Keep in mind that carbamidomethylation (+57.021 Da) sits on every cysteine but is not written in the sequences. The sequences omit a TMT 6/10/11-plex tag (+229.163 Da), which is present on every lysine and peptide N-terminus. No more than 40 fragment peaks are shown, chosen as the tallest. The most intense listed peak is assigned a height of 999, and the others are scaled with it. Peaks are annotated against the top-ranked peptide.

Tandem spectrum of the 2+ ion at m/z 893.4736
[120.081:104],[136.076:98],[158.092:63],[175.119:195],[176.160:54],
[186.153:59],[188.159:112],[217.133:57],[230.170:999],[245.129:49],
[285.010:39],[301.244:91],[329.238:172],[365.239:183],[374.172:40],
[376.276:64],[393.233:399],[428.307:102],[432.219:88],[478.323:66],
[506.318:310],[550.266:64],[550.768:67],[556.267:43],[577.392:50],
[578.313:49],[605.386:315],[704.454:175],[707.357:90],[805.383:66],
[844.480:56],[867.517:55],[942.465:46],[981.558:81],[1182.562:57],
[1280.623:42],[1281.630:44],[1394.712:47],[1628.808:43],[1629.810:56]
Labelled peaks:
175.119  y1
432.219  y3
805.383  y6
1280.623  y10
393.233  b1
506.318  b2
605.386  b3
704.454  b4
867.517  b5
981.558  b6
158.092  y1-NH3
365.239  a1
478.323  a2
577.392  a3
217.133  int PF-CO
245.129  int PF
374.172  int PFE
120.081  immonium F
136.076  immonium Y
230.170  tag ion
1281.630  y10 M+1
Possible sequences:
#1 YLVVYNPFEQER (prob. 99%)
Formula: C81[13C]4H125N18[15N]O23; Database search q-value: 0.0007; Neutral mass: 1784.933 Da; Stretches of unproven order: P7-E9, Q10-E11

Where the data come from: The biological material was derived from Mus musculus. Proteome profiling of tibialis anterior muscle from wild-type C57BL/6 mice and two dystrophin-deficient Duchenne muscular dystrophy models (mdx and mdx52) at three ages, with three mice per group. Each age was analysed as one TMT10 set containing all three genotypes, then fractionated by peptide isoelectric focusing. Conditions of this sample: strain: C57BL/6 background; material: tibialis anterior muscle; health: mixed: healthy and Duchenne muscular dystrophy models; multiplexed genotypes: wild type, mdx, mdx52 (3 mice each); fraction: IEF fraction 59. Enzyme used for proteolysis: trypsin. These are HCD spectra acquired on Q Exactive.